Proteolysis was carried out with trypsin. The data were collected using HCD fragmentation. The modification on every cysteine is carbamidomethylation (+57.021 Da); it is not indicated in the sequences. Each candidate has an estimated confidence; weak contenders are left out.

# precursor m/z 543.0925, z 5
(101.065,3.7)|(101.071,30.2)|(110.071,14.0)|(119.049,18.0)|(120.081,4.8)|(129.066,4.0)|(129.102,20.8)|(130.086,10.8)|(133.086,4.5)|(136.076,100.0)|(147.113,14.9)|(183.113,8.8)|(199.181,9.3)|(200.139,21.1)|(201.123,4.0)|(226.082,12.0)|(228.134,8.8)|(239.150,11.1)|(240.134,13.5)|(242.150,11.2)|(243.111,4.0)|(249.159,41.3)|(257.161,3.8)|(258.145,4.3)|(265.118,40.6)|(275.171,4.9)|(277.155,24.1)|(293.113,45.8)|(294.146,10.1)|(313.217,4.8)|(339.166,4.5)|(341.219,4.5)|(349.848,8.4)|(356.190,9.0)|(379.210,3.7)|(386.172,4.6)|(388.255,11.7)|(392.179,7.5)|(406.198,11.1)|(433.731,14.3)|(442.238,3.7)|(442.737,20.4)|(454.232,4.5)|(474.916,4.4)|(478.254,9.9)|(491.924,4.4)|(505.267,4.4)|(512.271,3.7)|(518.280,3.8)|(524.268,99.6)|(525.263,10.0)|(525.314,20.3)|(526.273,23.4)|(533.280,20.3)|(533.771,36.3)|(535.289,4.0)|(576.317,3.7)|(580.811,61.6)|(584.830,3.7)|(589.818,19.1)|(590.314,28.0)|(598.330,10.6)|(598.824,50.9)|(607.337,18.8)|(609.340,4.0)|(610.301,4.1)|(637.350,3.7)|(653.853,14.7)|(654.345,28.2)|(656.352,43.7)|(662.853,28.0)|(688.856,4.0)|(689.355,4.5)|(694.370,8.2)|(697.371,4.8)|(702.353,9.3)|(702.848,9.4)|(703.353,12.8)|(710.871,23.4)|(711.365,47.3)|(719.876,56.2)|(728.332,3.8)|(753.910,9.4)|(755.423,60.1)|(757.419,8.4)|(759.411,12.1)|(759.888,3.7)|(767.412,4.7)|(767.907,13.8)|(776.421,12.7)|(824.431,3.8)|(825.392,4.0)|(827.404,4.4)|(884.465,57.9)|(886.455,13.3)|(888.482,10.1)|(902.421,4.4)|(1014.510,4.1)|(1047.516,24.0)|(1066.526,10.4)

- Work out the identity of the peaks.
  147.11 y1 +K, 275.17 y2 +Q, 388.26 y3 +L, 525.31 y4 +H, 656.35 y5 +M, 755.42 y6 +V, 884.47 y7 +E, 442.74 y7²⁺, 524.27 y8²⁺ +Y, 349.85 y8³⁺, 580.81 y9²⁺ +L, 637.35 y10²⁺ +L, 694.37 y11²⁺ +N, 257.16 b2 +QK, 478.25 b8²⁺, 598.82 b10²⁺ +QL, 662.85 b11²⁺ +Q, 442.24 b11³⁺, 719.88 b12²⁺ +N, 776.42 b13²⁺ +L, 129.10 y1-H2O, 130.09 y1-NH3, 258.15 y2-NH3, 433.73 y7-H2O²⁺, 239.15 b2-H2O, 240.13 b2-NH3, 454.23 b4-NH3, 525.26 b5-NH3, 825.39 b7-NH3, 1066.53 b9-NH3, 533.28 b9-H2O²⁺, 533.77 b9-NH3²⁺, 589.82 b10-H2O²⁺, 590.31 b10-NH3²⁺, 653.85 b11-H2O²⁺, 654.35 b11-NH3²⁺, 710.87 b12-H2O²⁺, 711.37 b12-NH3²⁺, 767.41 b13-H2O²⁺, 767.91 b13-NH3²⁺, 101.07 a1, 200.14 int NL-CO, 228.13 int NL, 242.15 int LQ, 243.11 int QN, 249.16 int LY-CO, 265.12 int YE-CO, 277.16 int LY, 293.11 int YE, 341.22 int NLL, 356.19 int LQN, 379.21 int HLQ, 392.18 int YEV, 406.20 int LYE, 505.27 int LYEV, 110.07 imm H, 136.08 imm Y

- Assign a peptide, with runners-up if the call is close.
  QKVDAYHLQLQNLLYEVMHLQK (confidence 0.99)

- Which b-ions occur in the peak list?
  b2, b8, b10, b11, b12 and b13.

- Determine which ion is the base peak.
  It is imm Y at m/z 136.076: the immonium ion of tyrosine.

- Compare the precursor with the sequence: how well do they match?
  The error is -0.1 ppm relative to the theoretical m/z of 543.0926.